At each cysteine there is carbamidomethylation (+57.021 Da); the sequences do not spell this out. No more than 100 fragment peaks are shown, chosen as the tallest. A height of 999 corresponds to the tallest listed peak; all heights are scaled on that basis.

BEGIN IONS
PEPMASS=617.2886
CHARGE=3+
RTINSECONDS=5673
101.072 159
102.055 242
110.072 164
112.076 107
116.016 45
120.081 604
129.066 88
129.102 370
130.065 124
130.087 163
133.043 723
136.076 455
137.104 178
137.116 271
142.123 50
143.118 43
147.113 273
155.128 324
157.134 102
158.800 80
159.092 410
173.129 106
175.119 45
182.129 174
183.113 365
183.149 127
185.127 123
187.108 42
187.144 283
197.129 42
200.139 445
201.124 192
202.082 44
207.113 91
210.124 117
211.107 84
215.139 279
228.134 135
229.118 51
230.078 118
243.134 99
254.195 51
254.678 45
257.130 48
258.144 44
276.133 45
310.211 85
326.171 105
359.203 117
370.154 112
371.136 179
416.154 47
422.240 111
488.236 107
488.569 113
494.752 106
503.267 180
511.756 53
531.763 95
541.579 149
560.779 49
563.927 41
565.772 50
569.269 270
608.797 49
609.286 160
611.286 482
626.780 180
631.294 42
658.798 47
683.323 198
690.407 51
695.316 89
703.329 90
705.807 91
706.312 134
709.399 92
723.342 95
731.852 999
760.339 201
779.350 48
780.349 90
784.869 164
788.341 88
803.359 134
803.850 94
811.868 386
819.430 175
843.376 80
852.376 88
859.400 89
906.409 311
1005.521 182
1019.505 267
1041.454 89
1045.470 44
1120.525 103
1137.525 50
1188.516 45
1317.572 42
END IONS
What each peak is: 147.11 -> y1, 422.24 -> y3, 511.76 -> y7++, 1137.53 -> y8, 569.27 -> y8++, 626.78 -> y9++, 683.32 -> y10++, 731.85 -> y11++, 488.24 -> y11+++, 811.87 -> y12++, 541.58 -> y12+++, 228.13 -> b2, 788.34 -> b12++, 852.38 -> b13++, 129.10 -> y1-H2O, 130.09 -> y1-NH3, 258.14 -> y2-NH3, 723.34 -> y11-NH3++, 803.36 -> y12-NH3++, 210.12 -> b2-H2O, 211.11 -> b2-NH3, 370.15 -> b3-H2O, 371.14 -> b3-NH3, 695.32 -> b6-H2O, 705.81 -> b11-H2O++, 779.35 -> b12-H2O++, 843.38 -> b13-H2O++, 101.07 -> a1, 200.14 -> a2, 611.29 -> parent-H2O+++, 201.12 -> internal LD-CO, 229.12 -> internal LD, 276.13 -> internal FQ, 326.17 -> internal PLD, 102.06 -> E immonium, 120.08 -> F immonium, 133.04 -> C(cam) immonium, 159.09 -> W immonium, 488.57 -> y11+++ isotope, 706.31 -> b11-H2O++ isotope
Peptide call: QVCPLDN[Deamidated]REWEFQK
Match confidence: 98%
Modified residues: deamidation on N7
Molecular formula: C81H120N22O26S
Monoisotopic mass: 1848.8465 Da
Precursor mass error: -1.4 ppm
Matched intensity: 53%
Protein's organism: Homo sapiens

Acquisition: Species: Homo sapiens. Protein cleavage by trypsin. Peptides were fragmented with HCD.